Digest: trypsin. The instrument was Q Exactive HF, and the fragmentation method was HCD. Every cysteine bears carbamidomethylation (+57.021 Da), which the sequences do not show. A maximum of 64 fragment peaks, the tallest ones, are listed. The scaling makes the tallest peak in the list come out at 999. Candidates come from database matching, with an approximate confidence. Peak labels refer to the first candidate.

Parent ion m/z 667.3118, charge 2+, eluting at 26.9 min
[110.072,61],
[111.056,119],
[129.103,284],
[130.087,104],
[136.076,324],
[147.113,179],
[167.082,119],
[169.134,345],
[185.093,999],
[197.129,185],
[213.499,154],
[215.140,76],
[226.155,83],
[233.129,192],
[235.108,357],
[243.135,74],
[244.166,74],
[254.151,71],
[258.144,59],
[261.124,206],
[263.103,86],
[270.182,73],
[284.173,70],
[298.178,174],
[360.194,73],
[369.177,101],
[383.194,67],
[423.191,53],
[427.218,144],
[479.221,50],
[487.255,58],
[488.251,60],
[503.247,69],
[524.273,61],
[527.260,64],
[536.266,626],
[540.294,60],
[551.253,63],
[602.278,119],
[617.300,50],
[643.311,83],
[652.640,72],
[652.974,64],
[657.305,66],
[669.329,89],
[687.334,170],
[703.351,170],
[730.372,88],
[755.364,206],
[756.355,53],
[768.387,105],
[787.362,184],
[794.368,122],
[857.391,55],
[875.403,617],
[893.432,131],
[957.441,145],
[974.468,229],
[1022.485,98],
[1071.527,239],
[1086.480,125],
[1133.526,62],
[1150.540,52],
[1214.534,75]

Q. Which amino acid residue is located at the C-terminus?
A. K, lysine.

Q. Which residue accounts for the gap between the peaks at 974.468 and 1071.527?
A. Difference 97.059, in line with proline (P) (residue mass 97.053).

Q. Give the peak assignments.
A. 110.072 imm H, 129.103 y1-H2O+, 130.087 y1-NH3+, 136.076 imm Y, 147.113 y1+, 235.108 a2+, 254.151 PVG internal, 263.103 b2+, 284.173 y2+, 369.177 PVGD internal, 479.221 y9-NH3++, 527.260 y10-H2O++, 536.266 y10++, 540.294 y5+, 703.351 y6+, 857.391 y8-H2O+, 875.403 y8+, 957.441 y9-NH3+, 974.468 y9+, 1071.527 y10+

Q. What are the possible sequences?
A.
- DFPVGDYGQAHK (prob. 99%)

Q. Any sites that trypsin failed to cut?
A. Zero missed sites.

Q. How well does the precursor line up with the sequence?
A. Against the calculated m/z of 667.3122, the error is -0.6 ppm.

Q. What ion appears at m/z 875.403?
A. m/z 875.403 = y8+; the last 8 residues (GDYGQAHK), charge 1+.